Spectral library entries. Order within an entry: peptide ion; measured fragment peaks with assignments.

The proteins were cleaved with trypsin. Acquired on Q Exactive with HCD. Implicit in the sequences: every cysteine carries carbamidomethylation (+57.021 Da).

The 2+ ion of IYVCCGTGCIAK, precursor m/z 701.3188
m/z 129.1028 | abundance 66 | label y1-H2O
m/z 130.0861 | abundance 18 | label y1-NH3
m/z 136.0759 | abundance 100 | label Y immonium
m/z 147.1129 | abundance 29 | label y1
m/z 171.1123 | abundance 10
m/z 173.1278 | abundance 9
m/z 175.0904 | abundance 22
m/z 175.1198 | abundance 10
m/z 181.0605 | abundance 8
m/z 183.1506 | abundance 8
m/z 201.1237 | abundance 10 | label y2-NH3
m/z 203.0850 | abundance 21
m/z 213.1586 | abundance 10
m/z 216.0979 | abundance 12 | label internal GTG
m/z 218.1502 | abundance 19 | label y2
m/z 235.1455 | abundance 16
m/z 240.1332 | abundance 8
m/z 242.1506 | abundance 9
m/z 249.1600 | abundance 92 | label a2
m/z 260.1976 | abundance 15
m/z 277.1551 | abundance 65 | label b2
m/z 339.2029 | abundance 13
m/z 371.2327 | abundance 12
m/z 383.2087 | abundance 8
m/z 388.2570 | abundance 12
m/z 402.2342 | abundance 9
m/z 452.2893 | abundance 8
m/z 548.2902 | abundance 10 | label y5
m/z 598.3960 | abundance 39
m/z 706.3588 | abundance 24 | label y7
m/z 712.4321 | abundance 11
m/z 836.3890 | abundance 10
m/z 866.3847 | abundance 33 | label y8
m/z 897.5201 | abundance 18
m/z 957.5761 | abundance 11
m/z 984.5552 | abundance 35
m/z 999.5577 | abundance 14
m/z 1026.4182 | abundance 49 | label y9
m/z 1125.4752 | abundance 27 | label y10
m/z 1126.4950 | abundance 23
Estimated probability: 0.98

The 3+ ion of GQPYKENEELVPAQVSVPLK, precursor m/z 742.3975
m/z 129.0659 | abundance 14
m/z 129.1023 | abundance 27 | label y1-H2O
m/z 130.0861 | abundance 10 | label y1-NH3
m/z 136.0757 | abundance 9 | label Y immonium
m/z 141.1021 | abundance 17 | label internal PA-CO
m/z 147.1127 | abundance 20 | label y1
m/z 152.0341 | abundance 12
m/z 169.0606 | abundance 24 | label b2-NH3
m/z 169.0970 | abundance 18 | label internal PA
m/z 183.1492 | abundance 12
m/z 186.0872 | abundance 33 | label b2
m/z 216.0978 | abundance 9
m/z 233.1280 | abundance 12 | label internal PY-CO
m/z 260.1969 | abundance 10 | label y2
m/z 261.1227 | abundance 8 | label internal PY
m/z 297.1554 | abundance 64 | label internal PAQ
m/z 353.1814 | abundance 8
m/z 357.2492 | abundance 77 | label y3
m/z 371.1927 | abundance 11
m/z 389.2177 | abundance 13 | label internal PYK
m/z 396.2244 | abundance 29 | label internal VPAQ
m/z 445.6992 | abundance 11
m/z 456.3260 | abundance 9
m/z 465.2454 | abundance 28
m/z 469.7868 | abundance 23 | label y9^2+
m/z 483.2570 | abundance 12 | label internal PAQVS
m/z 484.2743 | abundance 11
m/z 543.3505 | abundance 16 | label y5
m/z 564.3136 | abundance 37
m/z 582.3243 | abundance 13 | label internal PAQVSV
m/z 642.4177 | abundance 19 | label y6
m/z 770.4755 | abundance 14 | label y7
m/z 841.5142 | abundance 14 | label y8
m/z 890.3881 | abundance 28
m/z 938.5658 | abundance 100 | label y9
m/z 1003.4718 | abundance 29
m/z 1075.4664 | abundance 24 | label b9
m/z 1102.5377 | abundance 18
m/z 1188.5497 | abundance 12 | label b10
m/z 1287.6218 | abundance 8 | label b11
Estimated probability: 0.99

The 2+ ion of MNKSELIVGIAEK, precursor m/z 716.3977
m/z 129.1024 | abundance 100 | label y1-H2O
m/z 130.0864 | abundance 18 | label y1-NH3
m/z 147.1129 | abundance 25 | label y1
m/z 157.0973 | abundance 12 | label internal VG
m/z 198.1233 | abundance 6
m/z 201.0692 | abundance 12
m/z 201.0871 | abundance 7 | label internal AE
m/z 209.0915 | abundance 10
m/z 214.1185 | abundance 7
m/z 226.1186 | abundance 36
m/z 229.0641 | abundance 9 | label b2-NH3
m/z 240.1346 | abundance 6
m/z 242.1496 | abundance 6 | label internal GIA
m/z 243.1462 | abundance 17 | label internal NK
m/z 246.0906 | abundance 17 | label b2
m/z 258.1448 | abundance 21 | label y2-H2O
m/z 270.1816 | abundance 6 | label internal IVG
m/z 276.1553 | abundance 14 | label y2
m/z 286.1401 | abundance 15
m/z 330.1661 | abundance 12 | label y3-NH3
m/z 347.1925 | abundance 35 | label y3
m/z 357.1604 | abundance 9 | label b3-NH3
m/z 374.1833 | abundance 7 | label b3
m/z 443.2573 | abundance 6
m/z 460.2770 | abundance 8 | label y4
m/z 461.2176 | abundance 10 | label b4
m/z 517.2986 | abundance 41 | label y5
m/z 593.8569 | abundance 8 | label y11^2+
m/z 599.3461 | abundance 7
m/z 616.3674 | abundance 32 | label y6
m/z 703.3433 | abundance 6 | label b6
m/z 729.4514 | abundance 19 | label y7
m/z 730.3860 | abundance 9
m/z 842.5344 | abundance 18 | label y8
m/z 924.4594 | abundance 5
m/z 971.5768 | abundance 21 | label y9
m/z 972.5630 | abundance 11
m/z 1040.6056 | abundance 5 | label y10-H2O
m/z 1058.6078 | abundance 53 | label y10
m/z 1186.7034 | abundance 12 | label y11
Estimated probability: 0.99

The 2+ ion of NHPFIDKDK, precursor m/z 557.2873
m/z 129.1023 | abundance 52 | label y1-H2O
m/z 130.0860 | abundance 17 | label y1-NH3
m/z 143.1175 | abundance 8
m/z 147.1128 | abundance 31 | label y1
m/z 162.0662 | abundance 7
m/z 175.1186 | abundance 17
m/z 179.0925 | abundance 14
m/z 190.0611 | abundance 8
m/z 207.0877 | abundance 18
m/z 217.0716 | abundance 9
m/z 217.1341 | abundance 10 | label internal PF-CO
m/z 224.1141 | abundance 16 | label a2
m/z 226.1183 | abundance 9
m/z 235.0826 | abundance 100 | label b2-NH3
m/z 242.1498 | abundance 18
m/z 244.1293 | abundance 12 | label y2-H2O
m/z 245.1285 | abundance 25 | label internal PF
m/z 252.1090 | abundance 91 | label b2
m/z 262.1402 | abundance 14 | label y2
m/z 285.1931 | abundance 8
m/z 299.1699 | abundance 10
m/z 313.1865 | abundance 34
m/z 317.2178 | abundance 14
m/z 381.1399 | abundance 7
m/z 384.2609 | abundance 11
m/z 390.2358 | abundance 19 | label y3
m/z 412.2549 | abundance 8
m/z 431.7338 | abundance 9 | label y7^2+
m/z 442.2795 | abundance 9
m/z 470.4667 | abundance 8
m/z 473.2396 | abundance 23 | label internal PFID
m/z 505.2664 | abundance 11 | label y4
m/z 601.3330 | abundance 10 | label internal PFIDK
m/z 618.3428 | abundance 7 | label y5
m/z 698.3472 | abundance 7
m/z 716.3622 | abundance 10 | label internal PFIDKD
m/z 765.4203 | abundance 7 | label y6
m/z 844.4509 | abundance 7 | label y7-H2O
m/z 862.4662 | abundance 56 | label y7
m/z 978.4483 | abundance 8
Estimated probability: 0.99